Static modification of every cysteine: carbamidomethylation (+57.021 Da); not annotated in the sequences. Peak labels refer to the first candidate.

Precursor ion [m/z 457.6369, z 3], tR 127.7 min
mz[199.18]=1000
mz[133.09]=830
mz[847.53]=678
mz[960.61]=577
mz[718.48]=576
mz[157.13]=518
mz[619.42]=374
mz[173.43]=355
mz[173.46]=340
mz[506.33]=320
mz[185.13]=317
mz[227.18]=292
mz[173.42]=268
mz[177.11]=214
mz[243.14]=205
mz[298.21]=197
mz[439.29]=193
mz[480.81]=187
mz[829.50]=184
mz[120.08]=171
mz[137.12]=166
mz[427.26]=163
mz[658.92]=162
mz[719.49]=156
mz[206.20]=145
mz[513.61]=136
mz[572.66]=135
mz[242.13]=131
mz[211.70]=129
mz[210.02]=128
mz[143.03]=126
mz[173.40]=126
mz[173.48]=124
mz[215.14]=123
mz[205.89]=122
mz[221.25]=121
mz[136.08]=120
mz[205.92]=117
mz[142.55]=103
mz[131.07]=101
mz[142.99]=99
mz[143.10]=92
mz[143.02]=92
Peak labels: y4+ (506.33); y5+ +L (619.42); y6+ +V (718.48); y7+ +E (847.53); y8+ +L (960.61); y8++ (480.81); b2+ +LI (227.18); b3+ +A (298.21); y1-H2O+ (137.12); y7-H2O+ (829.50); a2+ (199.18); int IA-CO (157.13); int IA (185.13); int LE-CO (215.14); int LE (243.14); int ALLE (427.26)
Shortlist:
- LIALLEVLSQK[+8.0142]K[+8.0142] (confidence 99%)
Mods: a heavy SILAC label on K11 and a heavy SILAC label on K12 | Elemental formula: C51[13C]12H115N11[15N]4O17 | Explained intensity: 55% | Bonds covered: 7 of 11 | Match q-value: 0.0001 | From protein: Filamin-A (FLNA, P21333) | Species: Homo sapiens

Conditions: The specimen is from Homo sapiens. Conditions of this sample: strain: HEK293T; material: cells; extract: FLAG pull-down of PP7-tagged RNA. The digest was prepared with trypsin. Precursors were fragmented using HCD; instrument: Orbitrap Fusion.